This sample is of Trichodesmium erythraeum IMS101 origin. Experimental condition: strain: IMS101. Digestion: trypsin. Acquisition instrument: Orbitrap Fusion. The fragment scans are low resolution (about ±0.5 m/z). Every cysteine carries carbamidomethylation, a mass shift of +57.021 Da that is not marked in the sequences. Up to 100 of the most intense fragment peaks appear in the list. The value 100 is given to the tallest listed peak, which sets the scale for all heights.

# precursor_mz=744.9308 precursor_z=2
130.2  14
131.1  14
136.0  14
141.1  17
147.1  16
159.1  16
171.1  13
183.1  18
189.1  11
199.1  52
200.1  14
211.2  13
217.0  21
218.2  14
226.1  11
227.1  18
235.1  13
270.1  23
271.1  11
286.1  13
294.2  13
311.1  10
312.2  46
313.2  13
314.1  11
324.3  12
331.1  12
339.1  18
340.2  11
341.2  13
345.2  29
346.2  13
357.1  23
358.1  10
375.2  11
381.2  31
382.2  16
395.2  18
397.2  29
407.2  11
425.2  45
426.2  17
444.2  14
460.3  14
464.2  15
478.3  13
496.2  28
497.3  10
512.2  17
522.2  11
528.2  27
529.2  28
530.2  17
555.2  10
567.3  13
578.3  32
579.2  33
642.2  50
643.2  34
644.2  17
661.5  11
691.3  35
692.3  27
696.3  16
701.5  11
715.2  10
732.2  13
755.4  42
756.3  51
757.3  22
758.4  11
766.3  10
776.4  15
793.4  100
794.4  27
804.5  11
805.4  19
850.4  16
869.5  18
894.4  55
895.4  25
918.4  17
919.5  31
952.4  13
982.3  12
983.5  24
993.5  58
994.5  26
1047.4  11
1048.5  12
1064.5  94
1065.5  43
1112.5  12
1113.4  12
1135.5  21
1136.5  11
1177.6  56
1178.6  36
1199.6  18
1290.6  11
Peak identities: {"y3": 345.2, "y4": 460.3, "y7": 793.4, "y8": 894.4, "y9": 993.5, "y10": 1064.5, "y11": 1177.6, "y12": 1290.6, "b2": 199.1, "b3": 312.2, "b4": 425.2, "b5": 496.2, "b3-18": 294.2, "b4-18": 407.2, "b5-18": 478.3, "a2": 171.1, "a6": 567.3, "y7^2+ or a4": 397.2, "y6 or b7": 696.3, "b4 isotope": 426.2, "b5 isotope": 497.3, "y7 isotope": 794.4, "y8 isotope": 895.4, "y9 isotope": 994.5, "y10 isotope": 1065.5, "y11 isotope": 1178.6}
Interpretation: TPILAVTPHVDVAR [secure, 99%]
PTMs: none; Precursor mass error: +0.7 ppm; Matched intensity: 40%; Taxon: Trichodesmium erythraeum; Order not fixed by the main ion series: T1-P2, P8-V10, V12-R14